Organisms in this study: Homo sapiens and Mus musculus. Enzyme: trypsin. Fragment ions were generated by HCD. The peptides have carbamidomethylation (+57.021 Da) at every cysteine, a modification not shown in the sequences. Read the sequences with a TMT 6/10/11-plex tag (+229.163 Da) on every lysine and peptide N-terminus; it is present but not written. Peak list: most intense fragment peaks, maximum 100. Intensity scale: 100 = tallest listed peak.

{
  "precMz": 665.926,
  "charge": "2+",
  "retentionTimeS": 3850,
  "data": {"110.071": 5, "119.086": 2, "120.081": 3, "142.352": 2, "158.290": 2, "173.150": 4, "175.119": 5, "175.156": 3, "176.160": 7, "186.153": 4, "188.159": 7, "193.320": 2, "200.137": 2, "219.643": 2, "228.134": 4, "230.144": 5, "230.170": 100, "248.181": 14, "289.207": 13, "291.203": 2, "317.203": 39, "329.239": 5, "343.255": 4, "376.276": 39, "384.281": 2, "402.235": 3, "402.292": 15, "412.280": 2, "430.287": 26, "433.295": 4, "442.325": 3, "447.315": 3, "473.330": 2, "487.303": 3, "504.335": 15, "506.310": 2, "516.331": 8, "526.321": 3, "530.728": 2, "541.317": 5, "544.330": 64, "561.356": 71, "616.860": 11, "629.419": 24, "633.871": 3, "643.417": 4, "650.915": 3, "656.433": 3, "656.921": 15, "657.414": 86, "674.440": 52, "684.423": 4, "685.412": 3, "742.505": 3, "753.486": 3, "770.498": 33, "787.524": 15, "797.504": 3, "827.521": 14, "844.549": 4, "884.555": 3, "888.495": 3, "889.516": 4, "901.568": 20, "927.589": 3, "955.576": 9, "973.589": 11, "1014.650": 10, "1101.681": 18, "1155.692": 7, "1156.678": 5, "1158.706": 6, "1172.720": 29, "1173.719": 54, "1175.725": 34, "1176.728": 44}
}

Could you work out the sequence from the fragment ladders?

Taking the precursor at m/z 665.926 with its charge of 2+, we get a neutral mass of 1329.837 Da.

Stepping through the y ions from the C-terminus, beginning from water plus a proton (19.018):
y1 376.276: +357.258 = K(+229.16)
y2 504.335: +128.059 = Q
y3 561.356: +57.021 = G
y4 674.440: +113.084 = L/I
y5 787.524: +113.084 = L/I
y6 901.568: +114.044 = N
y7 1014.650: +113.082 = L/I
The gap from the last y ion to the whole peptide (MH+) is 316.19, which corresponds to S with the terminal +229.16

In the b series, reading runs from the N-terminus and begins at a proton (1.007):
b1 317.203: +316.196 = S with the terminal +229.16
b2 430.287: +113.084 = L/I
b3 544.330: +114.043 = N
b4 657.414: +113.084 = L/I
b5 770.498: +113.084 = L/I
b6 827.521: +57.023 = G
b7 955.576: +128.055 = Q
Gap between the last b ion and the whole peptide (MH+, less water): 357.26 = K(+229.16)

Record: peptide SLNILGQK, matched; mass 1329.839 Da, calculated. Note that the steps do not separate L from I.

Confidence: 99%
Peak annotations: 376.276 (y1), 504.335 (y2), 561.356 (y3), 674.440 (y4), 787.524 (y5), 901.568 (y6), 1014.650 (y7), 317.203 (b1), 430.287 (b2), 544.330 (b3), 657.414 (b4), 770.498 (b5), 827.521 (b6), 955.576 (b7), 487.303 (y2-NH3), 656.433 (y4-H2O), 412.280 (b2-H2O), 526.321 (b3-H2O), 289.207 (a1), 402.292 (a2), 516.331 (a3), 629.419 (a4), 742.505 (a5), 927.589 (a7), 656.921 (p-H2O++), 200.137 (internal-LN-CO), 228.134 (internal-LN), 230.170 (tag ion)